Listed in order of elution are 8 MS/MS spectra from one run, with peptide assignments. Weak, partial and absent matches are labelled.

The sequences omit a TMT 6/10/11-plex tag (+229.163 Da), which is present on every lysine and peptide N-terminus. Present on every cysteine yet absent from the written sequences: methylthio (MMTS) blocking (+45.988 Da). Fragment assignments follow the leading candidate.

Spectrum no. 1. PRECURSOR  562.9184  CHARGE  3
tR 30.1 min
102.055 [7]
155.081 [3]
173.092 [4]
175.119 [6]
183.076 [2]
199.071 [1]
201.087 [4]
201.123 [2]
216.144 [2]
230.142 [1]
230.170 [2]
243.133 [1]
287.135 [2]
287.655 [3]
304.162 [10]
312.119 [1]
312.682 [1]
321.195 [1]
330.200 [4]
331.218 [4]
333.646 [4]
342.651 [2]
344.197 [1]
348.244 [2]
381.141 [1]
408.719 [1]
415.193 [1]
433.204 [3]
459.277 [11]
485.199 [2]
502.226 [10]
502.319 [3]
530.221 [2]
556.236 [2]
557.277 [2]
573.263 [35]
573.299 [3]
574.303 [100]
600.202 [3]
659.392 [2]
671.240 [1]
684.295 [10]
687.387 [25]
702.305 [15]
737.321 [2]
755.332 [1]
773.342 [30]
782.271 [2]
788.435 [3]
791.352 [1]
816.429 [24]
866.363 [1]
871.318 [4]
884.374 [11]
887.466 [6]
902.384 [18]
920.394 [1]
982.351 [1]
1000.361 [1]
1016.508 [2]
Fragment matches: 574.30 (b(3)), 573.26 (y(5)-H3PO4), 773.34 (y(7)-H3PO4), 687.39 (b(4)), 816.43 (b(5)), 902.38 (y(8)-H3PO4), 702.31 (y(6)-H3PO4), 459.28 (b(2)), 304.16 (y(2)), 502.23 (y(4)-H3PO4), 102.06 (imm. E), 887.47 (b(6)), 175.12 (y(1)), 173.09 (internal-EA-CO), 201.09 (internal-EA), 331.22 (b(1)), 871.32 (y(7)), 788.44 (a(5)), 433.20 (y(3)), 600.20 (y(4)), 557.28 (b(3)-NH3), 287.14 (y(2)-NH3), 183.08 (internal-EA-H2O), 782.27 (y(6)-H2O), 230.17 (tag ion), 659.39 (a(4)), 1016.51 (b(7)), 982.35 (y(8)-H2O), 415.19 (y(3)-H2O), 671.24 (y(5)), 243.13 (internal-IE), 1000.36 (y(8))
Best match: TQDIEAEAS[+79.9663]EER [secure]

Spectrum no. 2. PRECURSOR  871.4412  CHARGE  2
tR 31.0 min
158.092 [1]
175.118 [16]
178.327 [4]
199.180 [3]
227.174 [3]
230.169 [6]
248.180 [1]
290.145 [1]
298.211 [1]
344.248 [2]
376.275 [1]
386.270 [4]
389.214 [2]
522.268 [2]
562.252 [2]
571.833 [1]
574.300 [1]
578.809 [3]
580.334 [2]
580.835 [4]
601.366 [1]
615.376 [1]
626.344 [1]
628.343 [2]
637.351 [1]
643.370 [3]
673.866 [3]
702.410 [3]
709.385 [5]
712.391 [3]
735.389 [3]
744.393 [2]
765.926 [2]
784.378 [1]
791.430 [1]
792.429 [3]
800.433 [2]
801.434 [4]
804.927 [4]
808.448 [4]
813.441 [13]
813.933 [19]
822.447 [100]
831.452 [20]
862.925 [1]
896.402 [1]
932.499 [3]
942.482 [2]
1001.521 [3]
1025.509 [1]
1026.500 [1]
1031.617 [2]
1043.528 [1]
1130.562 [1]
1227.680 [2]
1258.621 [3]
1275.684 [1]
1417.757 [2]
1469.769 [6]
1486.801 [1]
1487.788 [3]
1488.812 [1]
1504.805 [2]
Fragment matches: 822.45 (precursor-H3PO4^2), 831.45 (y(7)), 175.12 (y(1)), 813.44 (b(5)-H3PO4), 1469.77 (b(11)-H3PO4), 230.17 (tag ion), 386.27 (b(1)), 578.81 (b(8)-H3PO4^2), 712.39 (b(4)-H3PO4), 1001.52 (y(9)-H3PO4), 643.37 (b(3)), 932.50 (y(8)), 735.39 (b(11)-H3PO4^2), 1258.62 (y(11)-H3PO4), 702.41 (y(6)), 628.34 (b(9)-H3PO4^2), 942.48 (b(6)-H3PO4), 389.21 (y(3)), 522.27 (b(7)-H3PO4^2), 562.25 (b(7)-H2O^2), 615.38 (a(3)), 1130.56 (y(10)-H3PO4), 290.15 (y(2)), 158.09 (y(1)-NH3), 1043.53 (b(7)-H3PO4), 784.38 (b(11)^2), 601.37 (y(5)), 626.34 (b(3)-NH3), 862.93 (precursor-NH3^2)
Best match: RQES[+79.9663]TETLVVDR [probable]; alternatively RQEST[+79.9663]ETLVVDR [outside chance]
Positional isomers that this scan does not fully resolve.

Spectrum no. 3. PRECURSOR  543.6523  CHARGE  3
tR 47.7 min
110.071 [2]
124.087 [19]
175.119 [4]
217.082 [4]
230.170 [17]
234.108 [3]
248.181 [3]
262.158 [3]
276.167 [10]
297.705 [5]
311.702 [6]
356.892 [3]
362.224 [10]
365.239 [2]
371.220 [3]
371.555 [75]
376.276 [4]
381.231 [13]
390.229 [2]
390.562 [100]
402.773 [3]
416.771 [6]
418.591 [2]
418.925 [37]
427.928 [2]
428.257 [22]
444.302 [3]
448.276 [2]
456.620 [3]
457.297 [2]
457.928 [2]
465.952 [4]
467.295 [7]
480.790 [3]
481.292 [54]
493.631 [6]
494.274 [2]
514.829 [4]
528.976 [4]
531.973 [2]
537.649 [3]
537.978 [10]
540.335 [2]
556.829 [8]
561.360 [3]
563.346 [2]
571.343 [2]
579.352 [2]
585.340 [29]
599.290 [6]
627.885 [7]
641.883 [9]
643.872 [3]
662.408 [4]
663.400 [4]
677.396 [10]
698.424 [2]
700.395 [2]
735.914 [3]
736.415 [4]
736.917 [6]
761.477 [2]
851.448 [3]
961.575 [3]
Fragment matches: 230.17 (tag ion), 276.17 (y(2)), 537.98 (precursor-NH3^3), 677.40 (b(10)^2), 599.29 (y(5)), 662.41 (b(4)), 175.12 (y(1)), 561.36 (b(3)), 851.45 (y(7)-NH3), 537.65 (precursor-H2O^3), 761.48 (b(5)), 110.07 (imm. H), 448.28 (b(2))
Best match: FALTVIRHGETR [probable]

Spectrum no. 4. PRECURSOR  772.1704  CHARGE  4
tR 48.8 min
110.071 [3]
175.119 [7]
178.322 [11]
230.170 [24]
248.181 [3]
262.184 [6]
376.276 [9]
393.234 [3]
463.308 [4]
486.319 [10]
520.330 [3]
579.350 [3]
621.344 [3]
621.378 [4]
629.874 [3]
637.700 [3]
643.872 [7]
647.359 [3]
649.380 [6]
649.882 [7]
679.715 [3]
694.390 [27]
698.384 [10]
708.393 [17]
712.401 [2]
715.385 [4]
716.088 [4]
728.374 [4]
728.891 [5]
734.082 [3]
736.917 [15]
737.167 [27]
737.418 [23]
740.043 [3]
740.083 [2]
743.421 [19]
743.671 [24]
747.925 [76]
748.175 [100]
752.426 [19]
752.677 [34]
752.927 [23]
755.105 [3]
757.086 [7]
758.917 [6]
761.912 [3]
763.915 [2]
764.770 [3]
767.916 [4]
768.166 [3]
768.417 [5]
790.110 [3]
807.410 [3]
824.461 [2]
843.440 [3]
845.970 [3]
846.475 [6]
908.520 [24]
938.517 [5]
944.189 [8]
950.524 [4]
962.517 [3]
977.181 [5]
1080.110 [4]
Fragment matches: 230.17 (tag ion), 376.28 (y(1)), 649.88 (b(7)^2 iso1), 649.38 (b(7)^2), 846.48 (y(14)-H3PO4^2 iso1), 768.42 (precursor-NH3^4 iso2), 715.39 (b(4)), 767.92 (precursor-NH3^4), 621.38 (y(4)), 463.31 (y(2)), 845.97 (y(14)-H3PO4^2), 768.17 (precursor-NH3^4 iso1), 520.33 (y(3)), 843.44 (b(5))
Best match: ENLEQPKPFVTTERAS[+79.9663]VTGSK [uncertain]; alternatively ENLEQPKPFVT[+79.9663]TERASVTGSK [outside chance]; alternatively ENLEQPKPFVTT[+79.9663]ERASVTGSK [outside chance]
Positional isomers that this scan does not fully resolve.

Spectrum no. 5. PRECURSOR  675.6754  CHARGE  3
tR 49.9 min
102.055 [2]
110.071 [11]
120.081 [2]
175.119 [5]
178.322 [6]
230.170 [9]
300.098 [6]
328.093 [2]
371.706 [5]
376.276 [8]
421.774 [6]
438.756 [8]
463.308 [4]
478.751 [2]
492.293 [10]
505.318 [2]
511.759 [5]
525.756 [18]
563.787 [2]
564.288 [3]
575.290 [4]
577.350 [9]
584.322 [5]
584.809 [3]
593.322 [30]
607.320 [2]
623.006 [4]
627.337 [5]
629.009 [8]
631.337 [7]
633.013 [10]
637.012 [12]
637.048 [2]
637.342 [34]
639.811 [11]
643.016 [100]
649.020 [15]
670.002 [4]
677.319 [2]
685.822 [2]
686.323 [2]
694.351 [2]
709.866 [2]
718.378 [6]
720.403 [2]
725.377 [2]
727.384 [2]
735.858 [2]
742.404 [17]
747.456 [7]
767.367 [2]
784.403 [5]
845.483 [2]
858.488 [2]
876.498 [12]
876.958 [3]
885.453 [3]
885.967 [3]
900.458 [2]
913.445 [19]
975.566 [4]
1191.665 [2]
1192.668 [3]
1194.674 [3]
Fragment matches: 643.02 (precursor-H3PO4^3), 593.32 (y(10)^2), 742.40 (b(5)-H3PO4), 876.50 (y(7)), 492.29 (y(4)), 230.17 (tag ion), 438.76 (y(7)^2), 718.38 (b(11)-H3PO4^2), 175.12 (y(1)), 584.32 (y(10)-H2O^2), 371.71 (b(5)-H3PO4^2), 670.00 (precursor-NH3^3), 584.81 (y(10)-NH3^2), 876.96 (b(14)-H3PO4^2), 694.35 (internal-PPDRID), 607.32 (y(5)), 720.40 (y(6)), 767.37 (b(11)^2), 120.08 (imm. F), 858.49 (y(7)-H2O), 102.06 (imm. E)
Best match: ERASS[+79.9663]PPDRIDIFGR [probable]

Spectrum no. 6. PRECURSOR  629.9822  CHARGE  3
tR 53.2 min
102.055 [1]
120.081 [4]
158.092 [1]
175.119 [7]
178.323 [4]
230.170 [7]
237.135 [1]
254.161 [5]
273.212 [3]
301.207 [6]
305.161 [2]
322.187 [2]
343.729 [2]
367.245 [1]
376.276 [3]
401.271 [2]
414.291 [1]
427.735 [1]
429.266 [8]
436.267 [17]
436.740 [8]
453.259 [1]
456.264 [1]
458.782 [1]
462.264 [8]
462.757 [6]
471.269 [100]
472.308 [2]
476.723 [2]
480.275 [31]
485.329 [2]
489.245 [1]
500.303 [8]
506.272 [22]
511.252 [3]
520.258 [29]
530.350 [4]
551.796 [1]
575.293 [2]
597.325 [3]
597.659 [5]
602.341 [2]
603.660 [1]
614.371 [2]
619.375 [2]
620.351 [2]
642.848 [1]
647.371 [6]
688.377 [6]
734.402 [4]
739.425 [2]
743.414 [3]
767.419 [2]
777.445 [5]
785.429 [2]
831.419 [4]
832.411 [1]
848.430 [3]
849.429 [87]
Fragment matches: 471.27 (y(8)-H3PO4^2), 849.43 (b(6)), 520.26 (y(8)^2), 506.27 (y(4)), 500.30 (b(3)), 429.27 (b(2)), 230.17 (tag ion), 175.12 (y(1)), 301.21 (b(1)), 688.38 (y(6)-H3PO4), 647.37 (b(4)), 254.16 (internal-PR), 597.66 (precursor-H3PO4^3 iso1), 120.08 (imm. F), 734.40 (b(5)), 831.42 (b(6)-H2O), 597.33 (precursor-H3PO4^3), 273.21 (a(1)), 511.25 (y(8)-H2O^2), 472.31 (a(3)), 575.29 (y(5)-H3PO4), 305.16 (y(2)-NH3), 322.19 (y(2)), 619.38 (a(4)), 401.27 (a(2)), 158.09 (y(1)-NH3), 367.25 (internal-PRL), 551.80 (b(8)^2), 642.85 (b(10)-H3PO4^2), 489.25 (y(4)-NH3), 832.41 (b(6)-NH3)
Best match: AQAFSDPRLS[+79.9663]PSFR [secure]

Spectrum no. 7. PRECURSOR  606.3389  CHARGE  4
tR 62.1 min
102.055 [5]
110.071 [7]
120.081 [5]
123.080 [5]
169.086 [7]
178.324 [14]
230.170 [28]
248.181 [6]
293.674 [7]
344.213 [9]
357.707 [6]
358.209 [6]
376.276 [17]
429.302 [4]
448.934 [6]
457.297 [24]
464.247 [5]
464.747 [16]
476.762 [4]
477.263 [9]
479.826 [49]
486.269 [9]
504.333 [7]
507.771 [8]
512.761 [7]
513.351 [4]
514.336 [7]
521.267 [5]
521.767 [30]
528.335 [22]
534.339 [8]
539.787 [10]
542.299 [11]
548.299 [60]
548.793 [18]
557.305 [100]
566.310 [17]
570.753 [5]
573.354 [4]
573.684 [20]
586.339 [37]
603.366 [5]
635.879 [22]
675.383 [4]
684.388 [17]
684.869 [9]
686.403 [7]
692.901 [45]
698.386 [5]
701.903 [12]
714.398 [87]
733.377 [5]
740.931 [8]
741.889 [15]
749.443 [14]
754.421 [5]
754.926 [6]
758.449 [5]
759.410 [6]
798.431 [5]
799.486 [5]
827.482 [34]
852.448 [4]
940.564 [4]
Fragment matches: 714.40 (b(4)), 479.83 (y(4)^2), 692.90 (y(9)-H3PO4^2), 586.34 (b(3)), 827.48 (b(5)), 230.17 (tag ion), 457.30 (b(2)), 635.88 (y(8)-H3PO4^2), 376.28 (y(1)), 741.89 (y(9)^2), 749.44 (y(10)-H3PO4^2), 344.21 (b(1)), 684.87 (y(8)^2), 514.34 (y(5)-H3PO4^2), 686.40 (a(4)), 504.33 (y(2)), 799.49 (a(5)), 798.43 (y(10)^2), 102.06 (imm. E), 733.38 (y(9)-NH3^2), 940.56 (b(6)), 429.30 (a(2))
Best match: NLEQILNGGES[+79.9663]PKQK [secure]

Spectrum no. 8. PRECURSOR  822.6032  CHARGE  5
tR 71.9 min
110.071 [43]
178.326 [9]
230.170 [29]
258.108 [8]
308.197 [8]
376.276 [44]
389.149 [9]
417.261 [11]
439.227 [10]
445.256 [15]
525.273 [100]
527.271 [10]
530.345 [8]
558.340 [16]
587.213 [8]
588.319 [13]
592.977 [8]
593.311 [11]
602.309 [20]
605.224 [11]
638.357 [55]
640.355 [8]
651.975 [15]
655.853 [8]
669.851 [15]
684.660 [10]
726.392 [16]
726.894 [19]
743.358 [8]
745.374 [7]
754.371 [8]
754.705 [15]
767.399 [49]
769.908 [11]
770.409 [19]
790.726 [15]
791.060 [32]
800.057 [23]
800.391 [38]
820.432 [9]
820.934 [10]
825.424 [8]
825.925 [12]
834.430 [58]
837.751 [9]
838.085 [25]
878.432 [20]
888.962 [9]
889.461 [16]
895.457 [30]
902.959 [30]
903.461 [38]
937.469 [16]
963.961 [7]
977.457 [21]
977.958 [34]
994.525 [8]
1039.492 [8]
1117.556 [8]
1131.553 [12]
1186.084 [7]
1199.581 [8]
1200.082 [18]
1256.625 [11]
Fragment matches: 525.27 (y(2)), 834.43 (b(10)^2), 638.36 (y(3)), 767.40 (y(4)), 376.28 (y(1)), 110.07 (imm. H), 903.46 (b(11)^2 iso1), 800.39 (b(16)^3 iso1), 977.96 (b(12)^2 iso1), 902.96 (b(11)^2), 895.46 (y(5)), 230.17 (tag ion), 838.09 (b(17)^3 iso1), 800.06 (b(16)^3), 977.46 (b(12)^2), 602.31 (b(11)^3), 878.43 (y(5)-NH3), 770.41 (b(9)^2 iso1), 726.89 (b(8)^2 iso1), 1200.08 (b(16)^2 iso1), 558.34 (internal-PPLHI), 726.39 (b(8)^2), 754.71 (b(15)^3 iso1), 669.85 (b(7)^2), 445.26 (internal-PPLH), 651.98 (b(12)^3), 588.32 (b(6)^2), 825.93 (b(10)-H2O^2 iso1), 769.91 (b(9)^2), 605.22 (internal-PGSM[+15.9949]SE), 439.23 (y(5)-H2O^2), 389.15 (internal-PGSM[+15.9949]), 837.75 (b(17)^3), 754.37 (b(15)^3), 1199.58 (b(16)^2), 825.42 (b(10)-H2O^2), 258.11 (internal-QE), 308.20 (internal-PPL), 994.53 (y(6))
Best match: ESEKENYLSEHCPPLHIPGSM[+15.9949]SEVQELCK [secure]

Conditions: The sample comes from Mus musculus. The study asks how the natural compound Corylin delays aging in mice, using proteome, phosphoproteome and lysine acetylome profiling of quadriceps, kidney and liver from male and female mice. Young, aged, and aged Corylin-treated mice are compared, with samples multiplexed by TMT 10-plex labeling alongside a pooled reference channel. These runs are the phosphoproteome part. Recorded for this sample: strain: C57BL/6J; material: quadriceps muscle; extract: TiO2 phosphopeptide enrichment (acetyl-lysine flow-through); sex: male; mixed groups: young, aged, aged + Corylin, pooled reference. Digestion: trypsin. Data acquired on Orbitrap Fusion Lumos.